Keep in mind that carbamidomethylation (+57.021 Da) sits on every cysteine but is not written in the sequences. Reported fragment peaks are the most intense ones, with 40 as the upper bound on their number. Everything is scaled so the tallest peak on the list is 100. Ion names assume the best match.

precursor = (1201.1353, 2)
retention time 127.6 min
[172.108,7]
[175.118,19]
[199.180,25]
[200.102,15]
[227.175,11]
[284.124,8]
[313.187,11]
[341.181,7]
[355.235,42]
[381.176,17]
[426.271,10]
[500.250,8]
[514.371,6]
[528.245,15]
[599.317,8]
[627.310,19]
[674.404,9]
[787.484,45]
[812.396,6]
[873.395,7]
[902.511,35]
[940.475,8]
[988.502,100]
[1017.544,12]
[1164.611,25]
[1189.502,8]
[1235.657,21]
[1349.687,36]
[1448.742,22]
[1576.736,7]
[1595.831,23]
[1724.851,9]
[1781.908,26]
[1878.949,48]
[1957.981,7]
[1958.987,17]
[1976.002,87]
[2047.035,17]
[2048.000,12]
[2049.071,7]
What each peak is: y1 175.118, y4 514.371, y5 674.404, y6 787.484, y7 902.511, y8 1017.544, y9 1164.611, y10 1235.657, y11 1349.687, y12 1448.742, y13 1595.831, y14 1724.851, y15 1781.908, y16 1878.949, y17 1976.002, y17^2 988.502, y18 2047.035, b2 227.175, b3 355.235, b4 426.271, y17-18 1957.981, y17-17 1958.987, a2 199.180, QA-28 internal 172.108, QA internal 200.102, PGE internal 284.124, IQA internal 313.187, PPGE internal 381.176, PPGEF internal 528.245, PPGEFV internal 627.310
Ranking:
1) LIQAPPGEFVNAFDDLCLLIR - 99%
PTMs: only the fixed ones; Formula: C110H173N27O31S; Calculated monoisotopic mass: 2400.2512 Da; Mass error: +2.0 ppm; Matched intensity: 90%; Bond coverage: 17 of 20; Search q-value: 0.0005; Taxon: Ovis aries; Neutral mass: 2400.256 Da; Termini: one end was not made by the enzyme; Order not shown by the fragments: none

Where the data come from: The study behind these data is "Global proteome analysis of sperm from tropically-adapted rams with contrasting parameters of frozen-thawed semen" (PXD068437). Sample: Ovis aries. The sample: strain: hair sheep. Digestion enzyme: trypsin. Spectra were acquired on Q Exactive Plus.